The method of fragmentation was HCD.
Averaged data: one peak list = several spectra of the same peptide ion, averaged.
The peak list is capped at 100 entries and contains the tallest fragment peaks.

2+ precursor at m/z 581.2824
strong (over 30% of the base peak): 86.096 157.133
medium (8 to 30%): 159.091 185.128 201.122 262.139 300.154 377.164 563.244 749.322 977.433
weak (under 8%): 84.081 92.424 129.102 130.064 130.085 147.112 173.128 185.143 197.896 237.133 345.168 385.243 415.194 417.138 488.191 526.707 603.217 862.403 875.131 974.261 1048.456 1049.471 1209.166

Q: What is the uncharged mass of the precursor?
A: It is 1160.550 Da, since (m/z − 1.00728) × 2 gives that value.

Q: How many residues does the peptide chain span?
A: Residue count: 9.

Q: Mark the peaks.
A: 147.11 (y1+); 262.14 (y2+); 377.16 (y3+); 563.24 (y4+); 749.32 (y5+); 862.40 (y6+); 977.43 (y7+); 185.13 (b2+); 300.15 (b3+); 129.10 (y1-H2O+); 130.09 (y1-NH3+); 157.13 (a2+); 415.19 (internal-DIW); 417.14 (internal-WDD); 488.19 (internal-WWD); 603.22 (internal-WWDD); 84.08 (imm. K-NH3); 86.10 (imm. L/I); 159.09 (imm. W)

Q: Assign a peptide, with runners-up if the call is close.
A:
- LADIWWDDK (secure)